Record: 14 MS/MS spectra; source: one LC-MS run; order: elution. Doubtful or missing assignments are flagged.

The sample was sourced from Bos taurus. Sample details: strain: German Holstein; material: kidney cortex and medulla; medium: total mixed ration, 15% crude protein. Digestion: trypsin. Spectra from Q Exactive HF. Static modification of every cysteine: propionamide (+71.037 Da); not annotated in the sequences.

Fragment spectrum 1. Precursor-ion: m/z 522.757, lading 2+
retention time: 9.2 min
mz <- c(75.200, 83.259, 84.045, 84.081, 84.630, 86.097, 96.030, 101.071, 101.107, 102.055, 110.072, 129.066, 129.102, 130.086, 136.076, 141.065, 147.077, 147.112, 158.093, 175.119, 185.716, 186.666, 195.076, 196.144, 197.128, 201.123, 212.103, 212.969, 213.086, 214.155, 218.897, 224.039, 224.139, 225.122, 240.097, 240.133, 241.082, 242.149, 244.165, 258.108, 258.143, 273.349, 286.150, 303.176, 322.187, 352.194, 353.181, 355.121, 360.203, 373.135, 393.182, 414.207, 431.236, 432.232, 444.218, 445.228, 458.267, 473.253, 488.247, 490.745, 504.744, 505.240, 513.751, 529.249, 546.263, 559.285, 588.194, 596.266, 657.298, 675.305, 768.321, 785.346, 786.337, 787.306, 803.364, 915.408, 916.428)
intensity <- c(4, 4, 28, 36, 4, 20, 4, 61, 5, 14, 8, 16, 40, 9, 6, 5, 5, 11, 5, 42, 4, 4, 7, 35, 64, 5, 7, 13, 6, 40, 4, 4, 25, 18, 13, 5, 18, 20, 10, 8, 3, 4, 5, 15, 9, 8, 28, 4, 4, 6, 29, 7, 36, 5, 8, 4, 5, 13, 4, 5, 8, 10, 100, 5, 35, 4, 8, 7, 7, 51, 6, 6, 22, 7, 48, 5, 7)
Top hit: QLQEDQQR (very high, 99%)
Assigned peaks:
- y1, 175.12
- y2, 303.18
- y3, 431.24
- y4, 546.26
- y5, 675.31
- y6, 803.36
- b2, 242.15
- y1-NH3, 158.09
- y2-NH3, 286.15
- y3-NH3, 414.21
- y5-H2O, 657.30
- y6-H2O, 785.35
- y6-NH3, 786.34
- y6-H2O(2+), 393.18
- b2-H2O, 224.14
- b2-NH3, 225.12
- b3-H2O, 352.19
- b3-NH3, 353.18
- b5-H2O, 596.27
- a1, 101.07
- a2, 214.16
- parent-H2O(2+), 513.75
- internal QE-H2O, 240.10
- internal QE, 258.11
- internal QED, 373.14
- immonium E-H2O, 84.05
- immonium L/I, 86.10
- immonium E, 102.06

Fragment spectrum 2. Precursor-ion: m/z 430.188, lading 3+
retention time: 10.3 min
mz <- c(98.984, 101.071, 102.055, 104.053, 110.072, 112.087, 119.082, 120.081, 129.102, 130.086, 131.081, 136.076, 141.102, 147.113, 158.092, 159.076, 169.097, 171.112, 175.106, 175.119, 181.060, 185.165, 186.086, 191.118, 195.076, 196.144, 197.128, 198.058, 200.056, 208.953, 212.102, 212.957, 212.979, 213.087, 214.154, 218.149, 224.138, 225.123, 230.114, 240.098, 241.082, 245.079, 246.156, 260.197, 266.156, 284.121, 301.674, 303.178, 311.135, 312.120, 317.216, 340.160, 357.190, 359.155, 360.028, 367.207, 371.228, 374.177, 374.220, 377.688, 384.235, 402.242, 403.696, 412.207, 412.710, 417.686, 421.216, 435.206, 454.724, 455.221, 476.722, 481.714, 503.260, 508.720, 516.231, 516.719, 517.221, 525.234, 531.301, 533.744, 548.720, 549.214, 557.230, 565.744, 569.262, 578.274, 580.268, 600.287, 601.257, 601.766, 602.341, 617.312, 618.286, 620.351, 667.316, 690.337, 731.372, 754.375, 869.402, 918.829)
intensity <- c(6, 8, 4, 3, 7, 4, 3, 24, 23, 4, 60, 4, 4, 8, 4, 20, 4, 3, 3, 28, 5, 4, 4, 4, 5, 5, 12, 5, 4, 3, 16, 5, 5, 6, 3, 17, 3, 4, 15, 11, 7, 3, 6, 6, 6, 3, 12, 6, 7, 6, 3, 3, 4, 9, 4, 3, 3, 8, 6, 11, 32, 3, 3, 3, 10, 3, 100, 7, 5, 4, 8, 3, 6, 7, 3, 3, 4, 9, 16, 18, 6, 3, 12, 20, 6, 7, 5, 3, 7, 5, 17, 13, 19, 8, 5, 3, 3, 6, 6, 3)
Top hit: SANM(+15.99)DHWQQR (very high, 99%)
Assigned peaks:
- y1, 175.12
- y2, 303.18
- y4, 617.31
- y5, 754.38
- y5(2+), 377.69
- y6, 869.40
- y6(2+), 435.21
- y7(2+), 508.72
- y8(2+), 565.74
- y9(2+), 601.26
- b2, 159.08
- y1-NH3, 158.09
- y4-NH3, 600.29
- y7-CH4SO(2+), 476.72
- y8-CH4SO(2+), 533.74
- y8-NH3(2+), 557.23
- y9-CH4SO(2+), 569.26
- b9-H2O(2+), 548.72
- b9-NH3(2+), 549.21
- a2, 131.08
- immonium Q, 101.07
- immonium M, 104.05
- immonium H, 110.07
- immonium R-NH3, 112.09

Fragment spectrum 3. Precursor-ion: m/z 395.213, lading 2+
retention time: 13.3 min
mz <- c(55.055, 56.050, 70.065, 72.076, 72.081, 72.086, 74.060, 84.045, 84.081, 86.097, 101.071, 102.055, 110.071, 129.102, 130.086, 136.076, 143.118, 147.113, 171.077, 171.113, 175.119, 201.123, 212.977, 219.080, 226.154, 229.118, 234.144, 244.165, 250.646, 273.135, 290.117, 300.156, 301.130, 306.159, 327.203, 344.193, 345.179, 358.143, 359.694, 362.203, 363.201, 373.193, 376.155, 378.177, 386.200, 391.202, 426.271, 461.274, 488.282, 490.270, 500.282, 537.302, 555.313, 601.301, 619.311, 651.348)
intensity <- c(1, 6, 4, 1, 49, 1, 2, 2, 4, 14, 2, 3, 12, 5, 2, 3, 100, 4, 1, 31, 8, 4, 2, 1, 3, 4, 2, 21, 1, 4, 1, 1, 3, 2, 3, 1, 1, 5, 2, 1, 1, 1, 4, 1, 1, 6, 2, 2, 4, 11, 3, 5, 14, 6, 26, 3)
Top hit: AVEVM(+15.99)PK (very high, 99%)
Assigned peaks:
- y1, 147.11
- y2, 244.17
- y3, 391.20
- y4, 490.27
- y5, 619.31
- y6(2+), 359.69
- b2, 171.11
- b3, 300.16
- y1-H2O, 129.10
- y1-NH3, 130.09
- y2-H2O, 226.15
- y3-CH4SO, 327.20
- y3-H2O, 373.19
- y4-CH4SO, 426.27
- y5-CH4SO, 555.31
- y5-H2O, 601.30
- a2, 143.12
- internal VE-CO, 201.12
- internal VE, 229.12
- internal EVM(+15.99)-H2O, 358.14
- internal EVM(+15.99), 376.16
- immonium P, 70.07
- immonium V, 72.08
- immonium E-H2O, 84.05
- immonium K-NH3, 84.08
- immonium E, 102.06

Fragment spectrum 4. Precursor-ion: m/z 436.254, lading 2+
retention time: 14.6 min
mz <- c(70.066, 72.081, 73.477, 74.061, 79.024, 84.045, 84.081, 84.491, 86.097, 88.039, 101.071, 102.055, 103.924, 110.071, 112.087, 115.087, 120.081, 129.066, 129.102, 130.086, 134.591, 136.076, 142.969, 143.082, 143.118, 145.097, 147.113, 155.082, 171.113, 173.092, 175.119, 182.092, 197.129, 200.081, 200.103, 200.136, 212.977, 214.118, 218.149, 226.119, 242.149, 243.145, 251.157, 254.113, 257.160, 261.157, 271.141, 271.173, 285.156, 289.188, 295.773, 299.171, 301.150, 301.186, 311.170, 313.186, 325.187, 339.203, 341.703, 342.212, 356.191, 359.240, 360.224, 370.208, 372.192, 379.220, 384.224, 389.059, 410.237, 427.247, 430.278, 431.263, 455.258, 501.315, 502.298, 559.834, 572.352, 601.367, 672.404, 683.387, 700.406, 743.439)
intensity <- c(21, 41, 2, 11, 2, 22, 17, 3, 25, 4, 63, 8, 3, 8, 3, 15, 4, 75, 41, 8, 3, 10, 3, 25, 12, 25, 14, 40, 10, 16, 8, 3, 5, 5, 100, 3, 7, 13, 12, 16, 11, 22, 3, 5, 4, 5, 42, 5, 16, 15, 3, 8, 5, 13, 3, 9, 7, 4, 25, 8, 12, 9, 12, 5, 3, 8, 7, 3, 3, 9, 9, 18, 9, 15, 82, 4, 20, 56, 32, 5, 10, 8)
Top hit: GAAAVAAAAAK (very high, 99%)
Assigned peaks:
- y1, 147.11
- y2, 218.15
- y3, 289.19
- y4, 360.22
- y5, 431.26
- y6, 502.30
- y7, 601.37
- y7(2+), 301.19
- y8, 672.40
- y9, 743.44
- b2, 129.07
- b3, 200.10
- b4, 271.14
- b5, 370.21
- y1-H2O, 129.10
- y1-NH3, 130.09
- y4-H2O, 342.21
- b3-H2O, 182.09
- a2, 101.07
- a4, 243.15
- parent-H2O(2+), 427.25
- internal AA-CO, 115.09
- internal AA, 143.08
- internal AV-CO, 143.12
- internal AV, 171.11
- internal AAA, 214.12
- internal AAV, 242.15
- internal AAAA, 285.16
- internal AAAV, 313.19
- immonium V, 72.08
- immonium K-NH3, 84.08

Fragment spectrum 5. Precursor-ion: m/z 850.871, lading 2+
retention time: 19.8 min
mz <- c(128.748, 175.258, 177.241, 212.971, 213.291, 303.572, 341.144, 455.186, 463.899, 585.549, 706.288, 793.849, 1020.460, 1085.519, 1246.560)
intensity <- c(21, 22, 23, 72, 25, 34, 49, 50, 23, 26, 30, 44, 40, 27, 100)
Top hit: NPQDPESNINSDNEK (high, 90%)
Assigned peaks:
- y6, 706.29
- y9, 1020.46
- y11, 1246.56
- y14(2+), 793.85
- b4, 455.19
- internal PQD, 341.14

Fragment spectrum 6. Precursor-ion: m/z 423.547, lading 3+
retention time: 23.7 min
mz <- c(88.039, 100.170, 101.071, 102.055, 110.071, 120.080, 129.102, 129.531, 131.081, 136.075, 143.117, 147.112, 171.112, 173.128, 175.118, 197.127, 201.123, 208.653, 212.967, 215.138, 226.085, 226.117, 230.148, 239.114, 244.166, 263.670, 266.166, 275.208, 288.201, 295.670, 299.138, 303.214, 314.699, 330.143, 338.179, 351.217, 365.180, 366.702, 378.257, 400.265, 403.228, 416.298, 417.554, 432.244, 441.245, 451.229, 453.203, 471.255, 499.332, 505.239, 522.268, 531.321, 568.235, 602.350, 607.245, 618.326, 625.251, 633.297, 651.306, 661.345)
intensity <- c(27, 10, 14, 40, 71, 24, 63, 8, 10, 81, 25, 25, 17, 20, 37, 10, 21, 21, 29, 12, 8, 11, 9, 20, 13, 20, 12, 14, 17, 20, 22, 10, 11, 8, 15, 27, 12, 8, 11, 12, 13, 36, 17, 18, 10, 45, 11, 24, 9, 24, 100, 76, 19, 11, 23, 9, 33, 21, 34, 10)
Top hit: TKQM(+15.99)LEAFER (very high, 99%)
Assigned peaks:
- y1, 175.12
- y3, 451.23
- y3(2+), 226.12
- y4, 522.27
- y5, 651.31
- b2, 230.15
- b4, 505.24
- b5, 618.33
- y5-H2O, 633.30
- b4-CH4SO, 441.25
- b6-H2O(2+), 365.18
- immonium Q, 101.07
- immonium E, 102.06
- immonium F, 120.08
Likely co-fragmented peptide: HTVDDGLDIRK [z=3] - y1 147.11, b2 239.11, y2 303.21, b3 338.18, y3 416.30, y4 531.32, b5 568.24, b6 625.25

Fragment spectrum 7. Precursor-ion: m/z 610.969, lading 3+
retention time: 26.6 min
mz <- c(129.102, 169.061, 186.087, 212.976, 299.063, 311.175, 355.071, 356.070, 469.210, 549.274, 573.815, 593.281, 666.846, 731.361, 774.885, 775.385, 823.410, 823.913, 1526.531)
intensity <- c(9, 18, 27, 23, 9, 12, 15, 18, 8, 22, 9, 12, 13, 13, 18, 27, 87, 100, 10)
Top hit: GQPSEGETRNVLTESAR (high, 90%)
Assigned peaks:
- y10(2+), 573.82
- y12(2+), 666.85
- y13(2+), 731.36
- y14(2+), 774.89
- y15(2+), 823.41
- y15(3+), 549.27
- b2, 186.09
- b2-NH3, 169.06
- y14(2+) iso1, 775.39
- y15(2+) iso1, 823.91

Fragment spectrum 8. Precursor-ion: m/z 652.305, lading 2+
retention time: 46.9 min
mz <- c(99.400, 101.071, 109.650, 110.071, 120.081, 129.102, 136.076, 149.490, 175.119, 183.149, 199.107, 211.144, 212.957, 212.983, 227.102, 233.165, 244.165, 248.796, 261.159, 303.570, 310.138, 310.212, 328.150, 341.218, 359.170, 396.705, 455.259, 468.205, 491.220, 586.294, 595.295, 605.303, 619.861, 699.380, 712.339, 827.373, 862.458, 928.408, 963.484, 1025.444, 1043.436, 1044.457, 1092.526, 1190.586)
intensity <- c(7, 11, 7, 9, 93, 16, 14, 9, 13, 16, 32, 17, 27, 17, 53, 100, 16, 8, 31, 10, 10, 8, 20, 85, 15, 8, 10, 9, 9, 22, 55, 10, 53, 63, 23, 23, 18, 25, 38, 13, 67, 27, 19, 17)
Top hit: FLDTDTVCYR (very high, 99%)
Assigned peaks:
- y1, 175.12
- y5, 712.34
- y6, 827.37
- y7, 928.41
- y8, 1043.44
- b2, 261.16
- y8-H2O, 1025.44
- a2, 233.17
- immonium F, 120.08
- immonium Y, 136.08
Likely co-fragmented peptide: IPETYPFNPPK [z=2] - b2 211.14, y2 244.17, y3 341.22, y4 455.26, y6 699.38, y8 963.48, y9 1092.53

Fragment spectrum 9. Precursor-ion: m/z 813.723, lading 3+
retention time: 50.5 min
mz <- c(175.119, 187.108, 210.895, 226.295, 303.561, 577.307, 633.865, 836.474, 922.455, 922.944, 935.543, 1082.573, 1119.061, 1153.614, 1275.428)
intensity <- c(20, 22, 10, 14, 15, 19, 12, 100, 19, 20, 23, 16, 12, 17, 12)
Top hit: SVDNYQECYLAM(+15.99)VPSHAVVAR (high, 90%)
Assigned peaks:
- y1, 175.12
- y8, 836.47
- y9, 935.54
- y10, 1082.57
- y11, 1153.61
- y11(2+), 577.31
- b2, 187.11

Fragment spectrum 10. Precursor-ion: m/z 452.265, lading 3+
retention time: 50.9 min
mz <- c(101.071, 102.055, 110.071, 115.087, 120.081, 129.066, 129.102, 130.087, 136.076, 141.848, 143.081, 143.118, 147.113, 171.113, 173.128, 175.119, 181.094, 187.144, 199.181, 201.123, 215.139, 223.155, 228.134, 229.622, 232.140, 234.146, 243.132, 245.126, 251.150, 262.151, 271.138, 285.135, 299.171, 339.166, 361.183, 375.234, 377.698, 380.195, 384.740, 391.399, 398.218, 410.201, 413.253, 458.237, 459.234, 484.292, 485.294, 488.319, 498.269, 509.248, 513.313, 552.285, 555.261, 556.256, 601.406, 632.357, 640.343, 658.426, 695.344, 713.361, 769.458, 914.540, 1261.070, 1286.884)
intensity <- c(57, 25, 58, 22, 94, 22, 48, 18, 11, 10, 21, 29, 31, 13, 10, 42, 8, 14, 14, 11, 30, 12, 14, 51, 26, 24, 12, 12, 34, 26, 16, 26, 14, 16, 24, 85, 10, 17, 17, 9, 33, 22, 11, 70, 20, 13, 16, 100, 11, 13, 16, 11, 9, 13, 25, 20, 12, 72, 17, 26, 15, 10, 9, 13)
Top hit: AAQGLGAQGLLLSR (very high, 99%)
Assigned peaks:
- y1, 175.12
- y2, 262.15
- y3, 375.23
- y4, 488.32
- y5, 601.41
- y6, 658.43
- y9, 914.54
- b2, 143.08
- b3, 271.14
- b6, 498.27
- y2-NH3, 245.13
- y7-NH3, 769.46
- y7-H2O(2+), 384.74
- b7-NH3, 552.29
- a2, 115.09
- internal GLG, 228.13
- internal QGL, 299.17
- immonium Q, 101.07
Likely co-fragmented peptide: LELHFPGTPEGR [z=3] - y2 232.14, b2 243.13, y3 361.18, y4 458.24, b5 640.34, y7 713.36

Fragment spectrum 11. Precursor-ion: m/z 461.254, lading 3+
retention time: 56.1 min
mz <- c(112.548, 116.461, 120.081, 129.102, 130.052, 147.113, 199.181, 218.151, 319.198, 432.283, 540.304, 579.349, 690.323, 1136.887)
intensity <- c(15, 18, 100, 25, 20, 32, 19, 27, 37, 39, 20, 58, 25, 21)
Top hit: NKDAFNIFLTAK (very high, 99%)
Assigned peaks:
- y1, 147.11
- y2, 218.15
- y3, 319.20
- y4, 432.28
- y5, 579.35
- b6, 690.32
- y1-H2O, 129.10
- immonium F, 120.08

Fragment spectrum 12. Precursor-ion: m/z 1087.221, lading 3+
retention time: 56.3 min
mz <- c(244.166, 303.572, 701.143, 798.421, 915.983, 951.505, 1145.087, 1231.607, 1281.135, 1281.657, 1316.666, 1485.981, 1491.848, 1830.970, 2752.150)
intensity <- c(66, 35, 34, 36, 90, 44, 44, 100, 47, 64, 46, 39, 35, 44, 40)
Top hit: GTLQEVAVSSGEAEAPGADAGAAEAPREPLALPK (low, 60%); or anything else (low, 40%)
Assigned peaks:
- y2, 244.17
- y19, 1830.97
- y19(2+), 915.98
- y20(2+), 951.51
- y26(2+), 1231.61
- y27(2+), 1281.14
- y28(2+), 1316.67
- b8, 798.42

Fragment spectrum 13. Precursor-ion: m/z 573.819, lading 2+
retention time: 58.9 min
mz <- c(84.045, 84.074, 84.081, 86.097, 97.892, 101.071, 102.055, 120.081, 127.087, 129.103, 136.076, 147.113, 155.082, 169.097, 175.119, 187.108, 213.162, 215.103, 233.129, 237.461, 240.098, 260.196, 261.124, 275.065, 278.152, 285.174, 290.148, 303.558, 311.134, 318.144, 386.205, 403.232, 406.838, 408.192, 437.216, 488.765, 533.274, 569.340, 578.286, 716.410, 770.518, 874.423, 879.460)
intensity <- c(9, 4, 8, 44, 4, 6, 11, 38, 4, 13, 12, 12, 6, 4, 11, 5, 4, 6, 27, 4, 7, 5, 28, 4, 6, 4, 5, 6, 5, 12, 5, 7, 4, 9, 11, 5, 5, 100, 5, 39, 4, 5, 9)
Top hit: LGPYFPPLSR (very high, 98%)
Assigned peaks:
- y1, 175.12
- y5, 569.34
- y5(2+), 285.17
- y6, 716.41
- y7, 879.46
- y8(2+), 488.77
- b5, 578.29
- internal GP-CO, 127.09
- internal GP, 155.08
- internal PY-CO, 233.13
- internal PY, 261.12
- internal GPY, 318.14
- internal PYF, 408.19
- immonium L/I, 86.10
- immonium F, 120.08
- immonium Y, 136.08

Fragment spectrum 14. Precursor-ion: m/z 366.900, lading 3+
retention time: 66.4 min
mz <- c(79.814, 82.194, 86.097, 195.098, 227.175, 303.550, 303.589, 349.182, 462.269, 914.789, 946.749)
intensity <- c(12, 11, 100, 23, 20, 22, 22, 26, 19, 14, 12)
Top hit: LLLPSLISSR (high, 90%)
Assigned peaks:
- y3, 349.18
- y4, 462.27
- b2, 227.18
- immonium L/I, 86.10